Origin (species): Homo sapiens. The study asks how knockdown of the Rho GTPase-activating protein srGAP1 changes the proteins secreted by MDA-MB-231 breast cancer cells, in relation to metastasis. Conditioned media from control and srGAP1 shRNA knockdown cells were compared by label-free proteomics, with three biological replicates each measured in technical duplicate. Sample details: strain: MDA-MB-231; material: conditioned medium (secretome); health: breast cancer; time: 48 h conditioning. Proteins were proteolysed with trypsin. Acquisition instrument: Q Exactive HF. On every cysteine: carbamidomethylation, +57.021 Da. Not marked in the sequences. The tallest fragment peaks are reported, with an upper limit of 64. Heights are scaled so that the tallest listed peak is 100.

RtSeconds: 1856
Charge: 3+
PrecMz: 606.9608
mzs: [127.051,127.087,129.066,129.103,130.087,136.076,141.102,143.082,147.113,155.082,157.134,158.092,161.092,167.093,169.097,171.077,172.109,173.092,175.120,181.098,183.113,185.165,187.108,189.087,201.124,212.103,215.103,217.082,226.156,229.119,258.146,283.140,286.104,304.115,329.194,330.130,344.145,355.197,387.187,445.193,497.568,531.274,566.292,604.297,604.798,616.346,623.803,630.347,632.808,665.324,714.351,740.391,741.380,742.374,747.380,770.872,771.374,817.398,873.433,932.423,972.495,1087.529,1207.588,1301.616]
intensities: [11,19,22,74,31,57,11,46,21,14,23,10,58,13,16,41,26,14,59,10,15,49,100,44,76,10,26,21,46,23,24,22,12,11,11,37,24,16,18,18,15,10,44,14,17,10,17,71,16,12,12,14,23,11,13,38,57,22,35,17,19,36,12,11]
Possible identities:
1) TSTDLDVDVDQPKEEK (90%)
Modified residues: none
Backbone bonds with an ion: 7 of 15
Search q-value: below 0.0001
Protein match: Latent-transforming growth factor beta-binding protein 1 (LTBP1, Q14766)
Residues: 1331-1346
Precursor neutral mass: 1817.861 Da
Order not shown by the fragments: T1-S2, T3-L5, D6-V7, D10-Q11, P12-E15
Fragment annotation: y1-H2O (129.103), y1-NH3 (130.087), y1 (147.113), a2 (161.092), b2-H2O (171.077), b2 (189.087), y2-H2O (258.146), internal-STD-H2O (286.104), internal-STD (304.115), internal-DVD (330.130), internal-DLD (344.145), internal-PKE (355.197), y3-H2O (387.187), internal-TDLD (445.193), y5 (630.347), y6-H2O (740.391), y6-NH3 (741.380), y7 (873.433), y8 (972.495), y9 (1087.529), y11 (1301.616)